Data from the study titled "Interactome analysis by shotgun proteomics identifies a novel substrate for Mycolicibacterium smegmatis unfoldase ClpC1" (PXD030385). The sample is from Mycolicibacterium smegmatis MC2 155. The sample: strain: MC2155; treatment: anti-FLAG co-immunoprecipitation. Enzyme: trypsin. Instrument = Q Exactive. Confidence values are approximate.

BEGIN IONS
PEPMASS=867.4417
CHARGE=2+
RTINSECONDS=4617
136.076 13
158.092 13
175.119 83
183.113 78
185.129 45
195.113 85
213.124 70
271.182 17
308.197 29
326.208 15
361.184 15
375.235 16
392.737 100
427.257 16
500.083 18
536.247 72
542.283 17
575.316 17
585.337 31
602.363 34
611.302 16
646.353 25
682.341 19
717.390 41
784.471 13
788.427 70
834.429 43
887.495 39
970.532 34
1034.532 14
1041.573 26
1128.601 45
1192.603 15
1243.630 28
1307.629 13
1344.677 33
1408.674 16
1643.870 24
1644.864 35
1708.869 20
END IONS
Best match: [Delta:H(2)C(2)]-VSITDSAM[Oxidation]VAAATLADR (prob. 85%)
Modified residues: an acetaldehyde adduct on the N-terminus and oxidation on M8
Theoretical neutral mass: 1732.8666 Da
Matched intensity: 62%
From protein: ATP-dependent Clp protease ATP-binding subunit ClpC1 (clpC1, A0R574)
Protein's organism: Mycolicibacterium smegmatis
Order taken from the database: V1-S2, S6-A7, T13-L14, A15-D16
Fragment annotation: 175.119 (y1) | 361.184 (y3) | 575.316 (y5) | 646.353 (y6) | 717.390 (y7) | 788.427 (y8) | 887.495 (y9) | 1034.532 (y10) | 1192.603 (y12) | 1307.629 (y13) | 1408.674 (y14) | 213.124 (b2) | 326.208 (b3) | 427.257 (b4) | 542.283 (b5) | 158.092 (y1-NH3) | 970.532 (y10-CH4SO) | 1041.573 (y11-CH4SO) | 1128.601 (y12-CH4SO) | 1243.630 (y13-CH4SO) | 1344.677 (y14-CH4SO) | 195.113 (b2-H2O) | 308.197 (b3-H2O) | 611.302 (b6-H2O) | 682.341 (b7-H2O) | 185.129 (a2)